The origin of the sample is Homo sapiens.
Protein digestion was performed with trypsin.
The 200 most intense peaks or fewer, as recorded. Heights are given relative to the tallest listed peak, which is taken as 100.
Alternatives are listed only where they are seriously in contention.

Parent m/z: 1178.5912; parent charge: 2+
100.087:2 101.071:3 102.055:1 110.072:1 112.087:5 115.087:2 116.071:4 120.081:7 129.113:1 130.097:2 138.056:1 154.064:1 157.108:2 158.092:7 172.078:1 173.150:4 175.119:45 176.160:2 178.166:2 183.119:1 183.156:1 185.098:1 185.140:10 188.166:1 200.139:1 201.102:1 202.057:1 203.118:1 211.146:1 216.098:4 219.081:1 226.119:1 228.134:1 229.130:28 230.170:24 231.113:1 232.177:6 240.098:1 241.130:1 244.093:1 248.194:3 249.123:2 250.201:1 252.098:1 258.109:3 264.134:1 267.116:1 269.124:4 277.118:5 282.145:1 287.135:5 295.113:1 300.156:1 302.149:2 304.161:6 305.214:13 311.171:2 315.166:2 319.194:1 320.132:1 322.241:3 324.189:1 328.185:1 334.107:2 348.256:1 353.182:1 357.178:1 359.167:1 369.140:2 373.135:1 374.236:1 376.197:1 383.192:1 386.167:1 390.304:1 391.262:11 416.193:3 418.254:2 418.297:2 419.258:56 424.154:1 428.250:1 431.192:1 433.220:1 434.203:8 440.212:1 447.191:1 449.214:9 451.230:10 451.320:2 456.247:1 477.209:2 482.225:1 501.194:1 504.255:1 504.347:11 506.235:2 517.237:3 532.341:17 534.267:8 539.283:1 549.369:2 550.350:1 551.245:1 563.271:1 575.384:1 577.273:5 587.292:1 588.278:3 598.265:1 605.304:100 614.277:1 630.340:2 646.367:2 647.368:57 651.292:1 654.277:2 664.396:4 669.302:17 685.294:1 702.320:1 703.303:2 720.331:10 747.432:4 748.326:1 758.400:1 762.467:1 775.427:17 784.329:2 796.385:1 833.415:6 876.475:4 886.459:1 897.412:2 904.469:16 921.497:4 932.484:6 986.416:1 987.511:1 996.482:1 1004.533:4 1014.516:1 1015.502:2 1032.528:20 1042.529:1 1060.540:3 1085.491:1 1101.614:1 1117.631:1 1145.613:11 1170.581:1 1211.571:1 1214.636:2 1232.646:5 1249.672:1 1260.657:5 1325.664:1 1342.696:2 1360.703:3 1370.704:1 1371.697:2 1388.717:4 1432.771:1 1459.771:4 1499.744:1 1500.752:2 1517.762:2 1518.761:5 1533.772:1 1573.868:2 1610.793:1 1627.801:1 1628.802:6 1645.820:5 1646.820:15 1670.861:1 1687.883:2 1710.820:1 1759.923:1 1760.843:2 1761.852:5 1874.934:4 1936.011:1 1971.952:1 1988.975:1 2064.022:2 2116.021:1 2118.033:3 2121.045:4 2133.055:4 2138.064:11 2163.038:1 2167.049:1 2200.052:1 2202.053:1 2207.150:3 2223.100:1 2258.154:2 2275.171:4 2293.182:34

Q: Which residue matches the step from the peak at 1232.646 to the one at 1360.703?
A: Subtraction gives 128.057, which matches the residue mass of glutamine (Q) (128.059).

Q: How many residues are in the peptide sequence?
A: A total of 17 residues.

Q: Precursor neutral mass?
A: The calculation (m/z − 1.00728) × 2 returns 2355.168 Da.

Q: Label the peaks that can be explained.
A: y5-CH4SO (605.304); b3 (647.368); b1 (419.258); y1 (175.119); b6 (1032.528); y5 (669.302); b4 (775.427); b2 (532.341); b5 (904.469); tag ion (305.214); b7 (1145.613); a1 (391.262); a2 (504.347); y3 (451.230); y6-CH4SO (720.331); y3-NH3 (434.203); y4-CH4SO (534.267); imm. F (120.081); y1-NH3 (158.092); y7-CH4SO (833.415); y2 (304.161); y8-CH4SO (932.484); b8 (1232.646); y2-NH3 (287.135); internal FE (277.118); y11-CH4SO (1260.657); y14-CH4SO (1645.820); imm. R-NH3 (112.087); y12-CH4SO (1388.717); a4 (747.432); a5 (876.475); a6 (1004.533); b10 (1459.771); internal SQ (216.098); imm. Q (101.071); internal QE (258.109); b9 (1360.703); y9-CH4SO (1060.540); internal FE-CO (249.123); b9-H2O (1342.696); b8-H2O (1214.636); y6 (784.329); y1-H2O (157.108); y13-CH4SO (1517.762); b6-NH3 (1015.502); y7 (897.412); internal SQV (315.166); b3-NH3 (630.340); internal DAM(ox) (334.107); b12 (1687.883); y15-CH4SO (1760.843); y5-H2O (651.292); internal QE-H2O (240.098); internal LDA (300.156); y10 (1211.571); internal LSQV (428.250); internal QEQ (386.167); y4 (598.265); internal QV-CO (200.139); internal AM(ox) (219.081); internal DQ (244.093); imm. E (102.055); internal QV (228.134); internal M(ox)F (295.113); internal DQE (373.135); internal LDAM(ox) (447.191); internal M(ox)FE (424.154); y8 (996.482); internal VLD (328.185); internal DQEQ (501.194); internal M(ox)F-CO (267.116); imm. R (129.113); internal LDQ (357.178); b5-H2O (886.459); y3-H2O (433.220); b6-H2O (1014.516); b4-NH3 (758.400); internal QVLD (456.247); b12-NH3 (1670.861)

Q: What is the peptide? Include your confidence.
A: (tmtpro)-NLDQEQLSQVLDAM(ox)FER (firm, 99%)

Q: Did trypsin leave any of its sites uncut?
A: Count: 0.